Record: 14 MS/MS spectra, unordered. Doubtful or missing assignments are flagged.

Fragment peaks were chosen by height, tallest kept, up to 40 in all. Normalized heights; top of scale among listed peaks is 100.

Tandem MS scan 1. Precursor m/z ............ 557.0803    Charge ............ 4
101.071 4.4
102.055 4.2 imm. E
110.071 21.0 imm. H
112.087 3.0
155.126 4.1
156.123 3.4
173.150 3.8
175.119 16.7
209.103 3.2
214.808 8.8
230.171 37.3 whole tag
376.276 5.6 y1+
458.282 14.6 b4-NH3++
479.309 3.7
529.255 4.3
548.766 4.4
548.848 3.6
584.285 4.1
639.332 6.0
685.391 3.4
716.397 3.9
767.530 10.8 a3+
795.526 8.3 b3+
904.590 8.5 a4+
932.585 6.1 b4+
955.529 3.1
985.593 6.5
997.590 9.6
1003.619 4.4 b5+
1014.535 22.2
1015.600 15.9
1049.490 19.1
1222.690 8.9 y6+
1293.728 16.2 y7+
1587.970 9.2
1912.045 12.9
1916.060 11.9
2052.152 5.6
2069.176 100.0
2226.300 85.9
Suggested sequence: (tmt)-K(tmt)AHHAAC(cam)K(tmt)EEK(tmt), 90%
Modifications: a TMT 6/10/11-plex tag on the N-terminus, a TMT 6/10/11-plex tag on K1, carbamidomethylation on C7, a TMT 6/10/11-plex tag on K8 and a TMT 6/10/11-plex tag on K11
Explained intensity: 28%
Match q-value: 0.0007

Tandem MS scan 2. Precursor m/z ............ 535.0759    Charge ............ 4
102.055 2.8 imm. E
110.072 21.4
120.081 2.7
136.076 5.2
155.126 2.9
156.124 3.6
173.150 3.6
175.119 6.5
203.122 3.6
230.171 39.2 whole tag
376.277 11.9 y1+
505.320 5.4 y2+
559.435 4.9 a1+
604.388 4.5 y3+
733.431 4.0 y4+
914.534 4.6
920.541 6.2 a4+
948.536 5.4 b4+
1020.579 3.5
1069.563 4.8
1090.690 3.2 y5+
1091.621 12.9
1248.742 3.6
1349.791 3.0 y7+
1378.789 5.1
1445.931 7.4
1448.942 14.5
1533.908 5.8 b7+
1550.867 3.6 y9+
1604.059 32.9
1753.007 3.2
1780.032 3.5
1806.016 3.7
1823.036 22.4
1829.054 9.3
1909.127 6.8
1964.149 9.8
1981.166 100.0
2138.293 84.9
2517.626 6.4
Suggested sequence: (tmt)-K(tmt)SNC(cam)VK(tmt)EVEK(tmt), 90%
Modifications: a TMT 6/10/11-plex tag on the N-terminus, a TMT 6/10/11-plex tag on K1, carbamidomethylation on C4, a TMT 6/10/11-plex tag on K6 and a TMT 6/10/11-plex tag on K10
Explained intensity: 20%
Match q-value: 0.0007

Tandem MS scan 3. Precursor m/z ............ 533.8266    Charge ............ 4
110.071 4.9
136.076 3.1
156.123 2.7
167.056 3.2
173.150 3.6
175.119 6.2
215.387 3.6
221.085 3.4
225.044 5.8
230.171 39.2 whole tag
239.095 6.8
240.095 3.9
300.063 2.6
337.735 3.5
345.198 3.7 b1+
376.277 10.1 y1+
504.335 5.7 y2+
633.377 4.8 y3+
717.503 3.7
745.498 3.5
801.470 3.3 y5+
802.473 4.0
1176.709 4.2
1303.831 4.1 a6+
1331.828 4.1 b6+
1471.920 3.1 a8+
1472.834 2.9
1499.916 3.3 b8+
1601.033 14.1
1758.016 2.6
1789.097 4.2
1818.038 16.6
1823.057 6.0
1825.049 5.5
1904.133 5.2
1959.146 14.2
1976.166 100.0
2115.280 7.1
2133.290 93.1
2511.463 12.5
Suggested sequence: (tmt)-DK(tmt)GQK(tmt)SPAEQK(tmt), 90%
Modifications: a TMT 6/10/11-plex tag on the N-terminus, a TMT 6/10/11-plex tag on K2, a TMT 6/10/11-plex tag on K5 and a TMT 6/10/11-plex tag on K11
Explained intensity: 19%
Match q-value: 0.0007

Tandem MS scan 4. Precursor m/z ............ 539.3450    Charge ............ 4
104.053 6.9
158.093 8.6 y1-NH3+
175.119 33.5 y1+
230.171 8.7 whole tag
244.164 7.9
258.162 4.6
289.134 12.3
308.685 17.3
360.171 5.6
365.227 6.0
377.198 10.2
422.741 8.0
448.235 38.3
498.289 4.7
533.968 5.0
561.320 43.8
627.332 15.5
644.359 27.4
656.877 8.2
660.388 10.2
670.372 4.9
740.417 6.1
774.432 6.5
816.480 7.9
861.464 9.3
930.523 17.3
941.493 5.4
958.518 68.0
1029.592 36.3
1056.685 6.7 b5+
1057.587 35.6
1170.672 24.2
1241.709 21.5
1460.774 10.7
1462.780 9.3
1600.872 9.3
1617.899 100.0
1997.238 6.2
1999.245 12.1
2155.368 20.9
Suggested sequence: (tmt)-K(tmt)VLQEILEK(tmt)NPR, 60%

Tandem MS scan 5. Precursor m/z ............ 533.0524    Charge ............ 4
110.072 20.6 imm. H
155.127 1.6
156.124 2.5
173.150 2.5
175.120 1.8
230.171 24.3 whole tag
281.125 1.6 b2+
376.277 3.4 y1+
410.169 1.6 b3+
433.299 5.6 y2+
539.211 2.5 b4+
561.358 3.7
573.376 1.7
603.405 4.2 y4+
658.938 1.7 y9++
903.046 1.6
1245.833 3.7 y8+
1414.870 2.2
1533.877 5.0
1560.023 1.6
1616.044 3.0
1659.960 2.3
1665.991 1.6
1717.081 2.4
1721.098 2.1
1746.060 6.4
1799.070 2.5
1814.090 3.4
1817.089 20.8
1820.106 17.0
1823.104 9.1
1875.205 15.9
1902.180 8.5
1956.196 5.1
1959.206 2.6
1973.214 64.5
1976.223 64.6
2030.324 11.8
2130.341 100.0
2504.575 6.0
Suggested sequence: (ac)-THEEHHAAK(tmt)TLGIGK(tmt), 90%
Modifications: acetylation on the N-terminus, a TMT 6/10/11-plex tag on K9 and a TMT 6/10/11-plex tag on K15
Explained intensity: 16%
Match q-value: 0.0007

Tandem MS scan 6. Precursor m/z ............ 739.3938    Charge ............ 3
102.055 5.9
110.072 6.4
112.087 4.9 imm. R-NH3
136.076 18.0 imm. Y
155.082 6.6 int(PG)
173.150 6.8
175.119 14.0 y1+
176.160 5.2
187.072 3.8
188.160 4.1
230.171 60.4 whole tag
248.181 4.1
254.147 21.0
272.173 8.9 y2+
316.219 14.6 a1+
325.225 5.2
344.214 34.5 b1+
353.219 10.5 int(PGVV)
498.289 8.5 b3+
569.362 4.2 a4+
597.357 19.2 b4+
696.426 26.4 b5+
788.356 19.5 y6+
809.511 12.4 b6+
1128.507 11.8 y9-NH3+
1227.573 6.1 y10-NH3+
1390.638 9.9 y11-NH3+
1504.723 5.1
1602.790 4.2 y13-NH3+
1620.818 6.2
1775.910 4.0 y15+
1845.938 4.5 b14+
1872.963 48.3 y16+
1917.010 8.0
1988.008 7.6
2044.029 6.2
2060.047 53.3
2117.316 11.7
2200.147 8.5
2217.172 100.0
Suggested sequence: (tmt)-NPGVVIYVNSRPC(cam)C(cam)VPR, 99%
Modifications: a TMT 6/10/11-plex tag on the N-terminus, carbamidomethylation on C13 and carbamidomethylation on C14
Explained intensity: 57%
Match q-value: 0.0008

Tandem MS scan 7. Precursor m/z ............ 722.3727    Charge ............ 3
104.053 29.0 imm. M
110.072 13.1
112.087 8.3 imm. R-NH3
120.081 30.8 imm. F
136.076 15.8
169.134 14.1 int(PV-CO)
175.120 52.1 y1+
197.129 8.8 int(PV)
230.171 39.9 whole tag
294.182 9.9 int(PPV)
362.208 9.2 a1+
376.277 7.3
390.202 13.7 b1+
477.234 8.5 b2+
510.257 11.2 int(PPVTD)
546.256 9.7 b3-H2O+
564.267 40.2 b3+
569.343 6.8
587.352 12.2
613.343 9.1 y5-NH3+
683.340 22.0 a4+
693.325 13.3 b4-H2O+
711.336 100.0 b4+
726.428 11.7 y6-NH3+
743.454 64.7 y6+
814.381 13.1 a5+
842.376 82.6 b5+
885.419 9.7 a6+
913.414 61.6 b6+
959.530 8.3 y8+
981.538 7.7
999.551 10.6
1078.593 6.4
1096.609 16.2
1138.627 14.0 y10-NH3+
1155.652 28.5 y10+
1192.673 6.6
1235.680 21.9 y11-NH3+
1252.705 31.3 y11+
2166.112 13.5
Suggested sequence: (tmt)-C(cam)SSFMAPPVTDLGELRR, 99%
Modifications: a TMT 6/10/11-plex tag on the N-terminus and carbamidomethylation on C1
Explained intensity: 87%
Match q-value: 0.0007

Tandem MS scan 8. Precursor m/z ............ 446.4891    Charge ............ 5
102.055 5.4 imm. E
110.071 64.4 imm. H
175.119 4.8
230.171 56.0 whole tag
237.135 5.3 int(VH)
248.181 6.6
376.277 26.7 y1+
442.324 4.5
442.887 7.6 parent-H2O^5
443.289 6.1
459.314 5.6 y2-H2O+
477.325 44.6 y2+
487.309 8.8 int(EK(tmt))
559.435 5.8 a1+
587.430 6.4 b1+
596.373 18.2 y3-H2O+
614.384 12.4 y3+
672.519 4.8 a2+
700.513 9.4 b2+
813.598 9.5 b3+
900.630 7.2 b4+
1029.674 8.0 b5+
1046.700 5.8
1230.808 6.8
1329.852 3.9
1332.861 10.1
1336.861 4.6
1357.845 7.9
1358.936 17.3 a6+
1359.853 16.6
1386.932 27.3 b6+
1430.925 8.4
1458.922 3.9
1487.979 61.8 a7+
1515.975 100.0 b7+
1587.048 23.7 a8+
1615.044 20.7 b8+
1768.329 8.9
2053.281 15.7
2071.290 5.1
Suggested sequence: (tmt)-K(tmt)LLSEK(tmt)EVHTK(tmt), 99%
Modifications: a TMT 6/10/11-plex tag on the N-terminus, a TMT 6/10/11-plex tag on K1, a TMT 6/10/11-plex tag on K6 and a TMT 6/10/11-plex tag on K11
Explained intensity: 82%
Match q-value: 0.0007

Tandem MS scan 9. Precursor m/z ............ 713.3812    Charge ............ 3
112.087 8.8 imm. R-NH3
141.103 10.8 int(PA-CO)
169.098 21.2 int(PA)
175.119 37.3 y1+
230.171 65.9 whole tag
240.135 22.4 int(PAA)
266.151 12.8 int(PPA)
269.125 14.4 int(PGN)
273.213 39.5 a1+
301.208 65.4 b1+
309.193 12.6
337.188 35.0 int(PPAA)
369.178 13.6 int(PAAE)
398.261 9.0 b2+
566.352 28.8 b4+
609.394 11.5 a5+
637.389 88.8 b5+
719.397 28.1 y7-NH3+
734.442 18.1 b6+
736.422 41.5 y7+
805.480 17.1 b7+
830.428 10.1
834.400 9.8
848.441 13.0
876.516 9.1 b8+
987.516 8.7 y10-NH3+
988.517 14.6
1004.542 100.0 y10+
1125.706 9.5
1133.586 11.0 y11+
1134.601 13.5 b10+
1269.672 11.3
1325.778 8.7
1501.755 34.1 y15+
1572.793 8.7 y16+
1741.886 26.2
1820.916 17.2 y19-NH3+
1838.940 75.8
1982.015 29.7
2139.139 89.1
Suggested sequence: (tmt)-APPAAPAAEEPGNPGGPPRR, 99%
Modifications: a TMT 6/10/11-plex tag on the N-terminus
Explained intensity: 72%
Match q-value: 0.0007

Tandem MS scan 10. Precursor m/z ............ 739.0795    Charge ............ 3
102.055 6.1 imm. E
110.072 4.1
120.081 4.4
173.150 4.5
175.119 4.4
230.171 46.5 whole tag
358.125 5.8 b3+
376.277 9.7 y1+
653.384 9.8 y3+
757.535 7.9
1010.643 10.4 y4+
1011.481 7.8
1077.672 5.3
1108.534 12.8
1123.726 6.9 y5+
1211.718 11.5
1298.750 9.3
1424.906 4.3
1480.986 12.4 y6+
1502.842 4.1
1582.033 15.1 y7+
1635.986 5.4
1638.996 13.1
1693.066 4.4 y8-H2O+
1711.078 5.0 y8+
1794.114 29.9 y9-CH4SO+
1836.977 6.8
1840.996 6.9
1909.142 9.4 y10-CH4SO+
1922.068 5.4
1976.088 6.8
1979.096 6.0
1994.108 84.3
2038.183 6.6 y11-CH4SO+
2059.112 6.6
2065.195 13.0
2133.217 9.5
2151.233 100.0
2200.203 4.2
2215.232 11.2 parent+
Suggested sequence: (ac)-AEDM(ox)ETK(tmt)IK(tmt)NYK(tmt), 90%
Modifications: acetylation on the N-terminus, oxidation on M4, a TMT 6/10/11-plex tag on K7, a TMT 6/10/11-plex tag on K9 and a TMT 6/10/11-plex tag on K12
Explained intensity: 35%
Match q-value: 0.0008

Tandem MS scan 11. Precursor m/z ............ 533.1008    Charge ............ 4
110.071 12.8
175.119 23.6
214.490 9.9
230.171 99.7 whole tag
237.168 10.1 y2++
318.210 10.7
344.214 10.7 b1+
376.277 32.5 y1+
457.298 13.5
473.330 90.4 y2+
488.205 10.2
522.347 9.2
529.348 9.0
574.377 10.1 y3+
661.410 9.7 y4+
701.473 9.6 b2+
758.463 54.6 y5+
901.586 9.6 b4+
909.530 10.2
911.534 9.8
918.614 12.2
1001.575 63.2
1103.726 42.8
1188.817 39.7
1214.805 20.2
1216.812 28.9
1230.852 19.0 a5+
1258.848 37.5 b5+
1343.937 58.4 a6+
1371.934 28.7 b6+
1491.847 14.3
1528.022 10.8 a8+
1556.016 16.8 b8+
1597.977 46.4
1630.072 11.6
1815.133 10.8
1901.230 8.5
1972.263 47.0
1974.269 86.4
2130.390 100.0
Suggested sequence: (tmt)-NK(tmt)LSK(tmt)IPSTPK(tmt), 99%
Modifications: a TMT 6/10/11-plex tag on the N-terminus, a TMT 6/10/11-plex tag on K2, a TMT 6/10/11-plex tag on K5 and a TMT 6/10/11-plex tag on K11
Explained intensity: 44%
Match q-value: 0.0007

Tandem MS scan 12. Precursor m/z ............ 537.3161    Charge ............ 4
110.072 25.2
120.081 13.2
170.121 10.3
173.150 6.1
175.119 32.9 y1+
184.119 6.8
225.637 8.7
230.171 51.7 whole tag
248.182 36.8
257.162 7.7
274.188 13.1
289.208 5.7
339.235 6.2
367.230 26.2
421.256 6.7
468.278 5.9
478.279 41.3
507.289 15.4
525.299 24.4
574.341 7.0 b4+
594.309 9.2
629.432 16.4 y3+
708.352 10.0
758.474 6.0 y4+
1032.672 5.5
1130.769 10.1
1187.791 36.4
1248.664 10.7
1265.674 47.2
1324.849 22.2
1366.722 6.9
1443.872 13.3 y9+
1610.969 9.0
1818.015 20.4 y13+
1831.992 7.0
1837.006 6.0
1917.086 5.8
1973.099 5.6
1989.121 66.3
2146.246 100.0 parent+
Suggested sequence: (tmt)-VSSAEGAAK(tmt)EEPK(tmt)R, 90%
Modifications: a TMT 6/10/11-plex tag on the N-terminus, a TMT 6/10/11-plex tag on K9 and a TMT 6/10/11-plex tag on K13
Explained intensity: 32%
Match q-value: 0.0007

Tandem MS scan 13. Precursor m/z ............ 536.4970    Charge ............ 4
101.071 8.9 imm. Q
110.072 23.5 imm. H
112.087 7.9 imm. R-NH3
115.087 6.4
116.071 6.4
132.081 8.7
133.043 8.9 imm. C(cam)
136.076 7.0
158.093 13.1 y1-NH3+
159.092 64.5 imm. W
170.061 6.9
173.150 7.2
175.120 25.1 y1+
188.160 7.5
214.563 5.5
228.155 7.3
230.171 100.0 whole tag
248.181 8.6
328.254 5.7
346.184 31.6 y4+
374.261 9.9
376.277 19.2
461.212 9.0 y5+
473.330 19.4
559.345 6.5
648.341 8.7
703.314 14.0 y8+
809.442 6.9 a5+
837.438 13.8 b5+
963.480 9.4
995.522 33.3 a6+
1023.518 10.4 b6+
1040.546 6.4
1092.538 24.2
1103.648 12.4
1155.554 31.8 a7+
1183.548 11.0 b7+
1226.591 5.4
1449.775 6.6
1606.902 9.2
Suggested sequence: (tmt)-RPHC(cam)GWC(cam)AWGGQDGGGR, 90%
Modifications: a TMT 6/10/11-plex tag on the N-terminus, carbamidomethylation on C4 and carbamidomethylation on C7
Explained intensity: 66%
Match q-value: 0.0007

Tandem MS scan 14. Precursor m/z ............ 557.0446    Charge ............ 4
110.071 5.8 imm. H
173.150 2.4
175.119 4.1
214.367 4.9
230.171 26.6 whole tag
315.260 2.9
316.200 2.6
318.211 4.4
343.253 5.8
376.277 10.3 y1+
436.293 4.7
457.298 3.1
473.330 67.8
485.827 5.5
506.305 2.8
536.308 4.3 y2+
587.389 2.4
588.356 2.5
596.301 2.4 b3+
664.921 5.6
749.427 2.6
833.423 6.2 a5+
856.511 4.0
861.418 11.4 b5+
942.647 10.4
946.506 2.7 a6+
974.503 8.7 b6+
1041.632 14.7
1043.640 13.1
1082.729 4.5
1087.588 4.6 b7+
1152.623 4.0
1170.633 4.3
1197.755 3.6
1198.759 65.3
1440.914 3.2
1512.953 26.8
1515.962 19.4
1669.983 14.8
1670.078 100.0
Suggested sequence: (tmt)-NHDQHLLLLC(cam)DTC(cam)K(tmt), 90%
Modifications: a TMT 6/10/11-plex tag on the N-terminus, carbamidomethylation on C10, carbamidomethylation on C13 and a TMT 6/10/11-plex tag on K14
Explained intensity: 17%
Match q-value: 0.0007

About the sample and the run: Material from Homo sapiens was analysed. Tryptic digestion, TMT 10-plex labelling of eight samples, pooling, basic reversed-phase HPLC into 12 fractions; each fraction analysed directly for proteome and after phosphopeptide enrichment; HCD on Q Exactive HF-X; MaxQuant/Andromeda peak lists. The protease used was trypsin. The mass spectrometer used for acquisition was Q Exactive HF-X. Where isotope peaks gave a fragment's charge, it was converted to its singly charged m/z.